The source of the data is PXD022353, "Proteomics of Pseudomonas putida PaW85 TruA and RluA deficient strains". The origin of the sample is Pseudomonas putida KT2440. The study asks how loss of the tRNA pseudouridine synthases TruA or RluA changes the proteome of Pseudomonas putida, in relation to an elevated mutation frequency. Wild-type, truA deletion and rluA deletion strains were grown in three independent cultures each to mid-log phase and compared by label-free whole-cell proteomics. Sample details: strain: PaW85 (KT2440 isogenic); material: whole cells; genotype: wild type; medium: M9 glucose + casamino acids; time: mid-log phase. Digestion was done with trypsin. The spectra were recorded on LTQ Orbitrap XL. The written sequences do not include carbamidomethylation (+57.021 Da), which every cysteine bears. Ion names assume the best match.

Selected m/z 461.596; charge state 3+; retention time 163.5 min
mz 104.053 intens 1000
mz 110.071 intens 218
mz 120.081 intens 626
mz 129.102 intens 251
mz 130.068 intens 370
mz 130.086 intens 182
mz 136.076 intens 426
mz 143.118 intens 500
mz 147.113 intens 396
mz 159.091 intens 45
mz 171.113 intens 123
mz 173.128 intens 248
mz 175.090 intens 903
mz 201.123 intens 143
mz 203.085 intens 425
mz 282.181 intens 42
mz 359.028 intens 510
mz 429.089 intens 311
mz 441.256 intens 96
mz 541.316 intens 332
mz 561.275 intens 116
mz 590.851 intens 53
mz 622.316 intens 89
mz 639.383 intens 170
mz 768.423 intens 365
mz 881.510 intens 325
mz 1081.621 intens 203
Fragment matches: 147.11 y1, 639.38 y5, 768.42 y6, 881.51 y7, 441.26 y7 2+, 1081.62 y9, 541.32 y9 2+, 590.85 y10 2+, 203.09 b2, 129.10 y1-H2O, 130.09 y1-NH3, 175.09 a2, 143.12 internal AV-CO, 171.11 internal AV, 173.13 internal SL-CO, 201.12 internal SL, 104.05 imm. M, 110.07 imm. H
Potential peptides:
1. MAVSLIEHELIK	99%
Molecular formula: C62H107N15O18S | Monoisotopic mass: 1381.7639 Da | Matched intensity: 70% | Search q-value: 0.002 | Taxon: Pseudomonas putida | Residues whose order the peaks leave open: M1-A2, S4-L5, H8-I11